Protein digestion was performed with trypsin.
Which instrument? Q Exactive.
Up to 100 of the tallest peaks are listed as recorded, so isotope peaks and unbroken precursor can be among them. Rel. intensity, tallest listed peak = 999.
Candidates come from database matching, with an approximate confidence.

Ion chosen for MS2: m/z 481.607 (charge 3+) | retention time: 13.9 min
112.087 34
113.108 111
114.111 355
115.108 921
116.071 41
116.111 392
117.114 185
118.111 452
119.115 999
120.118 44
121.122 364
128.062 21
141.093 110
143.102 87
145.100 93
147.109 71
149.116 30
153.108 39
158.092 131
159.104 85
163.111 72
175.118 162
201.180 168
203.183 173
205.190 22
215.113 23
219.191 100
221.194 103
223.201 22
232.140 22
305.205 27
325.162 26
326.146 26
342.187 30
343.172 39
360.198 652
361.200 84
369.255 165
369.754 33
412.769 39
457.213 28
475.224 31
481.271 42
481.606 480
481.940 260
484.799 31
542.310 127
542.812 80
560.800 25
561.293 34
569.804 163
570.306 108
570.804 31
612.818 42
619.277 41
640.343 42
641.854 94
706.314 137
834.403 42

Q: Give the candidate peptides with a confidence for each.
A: [iTRAQ8plex]-K[iTRAQ8plex]SGSN[Deamidated]QGR (99%)

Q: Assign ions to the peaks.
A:
m/z 175.12: y1 +R
m/z 232.14: y2 +G
m/z 360.20: y3 +Q
m/z 475.22: y4 +N[Deamidated]
m/z 619.28: y6 +GS
m/z 706.31: y7 +S
m/z 369.26: b1++ +[iTRAQ8plex]-K[iTRAQ8plex]
m/z 412.77: b2++ +S
m/z 484.80: b4++ +GS
m/z 542.31: b5++ +N[Deamidated]
m/z 158.09: y1-NH3
m/z 215.11: y2-NH3
m/z 342.19: y3-H2O
m/z 343.17: y3-NH3
m/z 457.21: y4-H2O
m/z 481.61: precursor+++
m/z 112.09: imm(R-NH3)
m/z 113.11: reporter
m/z 114.11: reporter
m/z 115.11: reporter
m/z 116.11: reporter
m/z 117.11: reporter
m/z 118.11: reporter
m/z 119.12: reporter
m/z 120.12: reporter
m/z 121.12: reporter
m/z 361.20: y3 isotope
m/z 369.75: b1++ isotope
m/z 481.94: precursor+++ isotope
m/z 542.81: b5++ isotope